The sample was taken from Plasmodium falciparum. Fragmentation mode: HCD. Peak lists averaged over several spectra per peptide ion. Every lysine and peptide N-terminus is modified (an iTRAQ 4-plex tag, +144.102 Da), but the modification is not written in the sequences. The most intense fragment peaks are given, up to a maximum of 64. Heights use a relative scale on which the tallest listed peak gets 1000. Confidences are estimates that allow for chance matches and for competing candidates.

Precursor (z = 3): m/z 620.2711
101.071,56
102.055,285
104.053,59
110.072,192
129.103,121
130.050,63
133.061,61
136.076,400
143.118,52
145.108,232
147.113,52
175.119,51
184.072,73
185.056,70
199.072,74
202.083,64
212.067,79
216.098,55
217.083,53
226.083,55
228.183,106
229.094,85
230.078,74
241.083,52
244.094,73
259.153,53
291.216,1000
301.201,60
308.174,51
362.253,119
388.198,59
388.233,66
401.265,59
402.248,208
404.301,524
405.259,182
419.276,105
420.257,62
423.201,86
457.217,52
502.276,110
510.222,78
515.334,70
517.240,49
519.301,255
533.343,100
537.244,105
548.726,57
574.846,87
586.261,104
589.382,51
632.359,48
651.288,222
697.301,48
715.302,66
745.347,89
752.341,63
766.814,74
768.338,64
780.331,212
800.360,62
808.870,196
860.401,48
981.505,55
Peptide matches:
* YDNNEYSES(ph)EIK - tentative
* YDNNEYS(ph)ESEIK - tentative
The fragments leave the site open.
Protein match: Protein DOP1 homolog PFC0245c (PFC0245c, O97239); Species: Plasmodium falciparum
Annotation, assuming the first:
102.055  imm E
136.076  imm Y
145.108  whole tag
291.216  y1
308.174  b1
404.301  y2
423.201  b2
515.334  y3-H2O
533.343  y3
537.244  b3
651.288  b4
752.341  a5
780.331  b5
981.505  y7-H3PO4